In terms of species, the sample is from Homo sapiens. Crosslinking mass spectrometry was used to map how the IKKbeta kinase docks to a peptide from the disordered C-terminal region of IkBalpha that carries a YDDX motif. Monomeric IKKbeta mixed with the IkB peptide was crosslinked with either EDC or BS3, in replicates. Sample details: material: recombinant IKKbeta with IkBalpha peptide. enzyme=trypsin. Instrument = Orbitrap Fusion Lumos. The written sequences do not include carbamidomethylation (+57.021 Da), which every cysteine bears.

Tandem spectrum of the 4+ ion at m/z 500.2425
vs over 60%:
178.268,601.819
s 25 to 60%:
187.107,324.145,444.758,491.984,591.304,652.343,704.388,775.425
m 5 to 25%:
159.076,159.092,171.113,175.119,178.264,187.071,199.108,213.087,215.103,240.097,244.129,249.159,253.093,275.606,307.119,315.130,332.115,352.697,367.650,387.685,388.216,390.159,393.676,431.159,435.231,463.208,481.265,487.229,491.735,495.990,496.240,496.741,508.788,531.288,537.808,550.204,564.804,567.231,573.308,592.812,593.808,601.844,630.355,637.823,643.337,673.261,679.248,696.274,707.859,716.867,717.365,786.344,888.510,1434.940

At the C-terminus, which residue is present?
Arginine, R.

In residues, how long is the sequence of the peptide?
Residue count: 16.

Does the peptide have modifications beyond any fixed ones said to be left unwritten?
No, none to report.

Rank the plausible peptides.
WHNQETGEQIAIKQCR
Confidence: 90%

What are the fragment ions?
mz,ion
175.119,y1+
463.208,y3+
591.304,y4+
704.388,y5+
352.697,y5++
775.425,y6+
388.216,y6++
888.510,y7+
444.758,y7++
508.788,y8++
573.308,y9++
601.819,y10++
652.343,y11++
435.231,y11+++
716.867,y12++
324.145,b2+
592.812,y10-H2O++
643.337,y11-H2O++
707.859,y12-H2O++
390.159,b6-NH3++
495.990,precursor-NH3++++
159.076,TG internal
187.071,GE internal
315.130,GEQ internal
159.092,W immonium
496.240,precursor-NH3++++ 13C
717.365,y12++ 13C